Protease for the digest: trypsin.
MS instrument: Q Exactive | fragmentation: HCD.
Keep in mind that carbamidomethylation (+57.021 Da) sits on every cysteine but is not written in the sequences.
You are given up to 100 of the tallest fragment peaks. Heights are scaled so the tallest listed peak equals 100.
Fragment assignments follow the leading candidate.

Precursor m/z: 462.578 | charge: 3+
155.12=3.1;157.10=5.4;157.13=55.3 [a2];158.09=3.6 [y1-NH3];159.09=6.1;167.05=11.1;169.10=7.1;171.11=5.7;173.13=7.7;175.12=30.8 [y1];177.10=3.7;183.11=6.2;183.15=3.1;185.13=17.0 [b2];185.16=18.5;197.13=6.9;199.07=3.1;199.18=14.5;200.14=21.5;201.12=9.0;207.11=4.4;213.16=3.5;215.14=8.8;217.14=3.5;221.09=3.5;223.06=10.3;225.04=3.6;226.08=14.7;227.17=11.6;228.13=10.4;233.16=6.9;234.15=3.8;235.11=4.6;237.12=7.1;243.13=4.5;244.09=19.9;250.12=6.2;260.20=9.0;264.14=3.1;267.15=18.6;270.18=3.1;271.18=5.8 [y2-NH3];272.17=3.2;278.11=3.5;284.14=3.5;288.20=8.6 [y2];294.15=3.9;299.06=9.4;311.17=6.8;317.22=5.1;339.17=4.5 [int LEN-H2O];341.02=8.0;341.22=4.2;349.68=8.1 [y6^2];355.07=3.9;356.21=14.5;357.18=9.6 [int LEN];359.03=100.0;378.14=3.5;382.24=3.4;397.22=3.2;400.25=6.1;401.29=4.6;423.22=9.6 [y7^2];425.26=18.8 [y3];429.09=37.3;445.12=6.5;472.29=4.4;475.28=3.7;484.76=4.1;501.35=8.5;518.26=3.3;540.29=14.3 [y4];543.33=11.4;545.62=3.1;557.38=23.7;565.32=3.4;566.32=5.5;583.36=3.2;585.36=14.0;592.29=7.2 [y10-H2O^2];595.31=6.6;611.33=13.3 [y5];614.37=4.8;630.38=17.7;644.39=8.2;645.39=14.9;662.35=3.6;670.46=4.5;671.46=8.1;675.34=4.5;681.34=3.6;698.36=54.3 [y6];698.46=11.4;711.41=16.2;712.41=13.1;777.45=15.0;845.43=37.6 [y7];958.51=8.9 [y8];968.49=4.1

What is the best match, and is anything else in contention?
ALENLFSADHIR
Chance of being right: 0.99

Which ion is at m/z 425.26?
The peak at m/z 425.26 belongs to y3, i.e. the last 3 residues (HIR), charge 1+.

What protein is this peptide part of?
Uncharacterized protein LOC104241584 (LOC104241584, A0A1U7Y7N9, Nicotiana sylvestris), residues 1281 to 1292; number of other genes with the same peptide: 3.

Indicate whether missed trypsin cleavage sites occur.
Zero missed sites.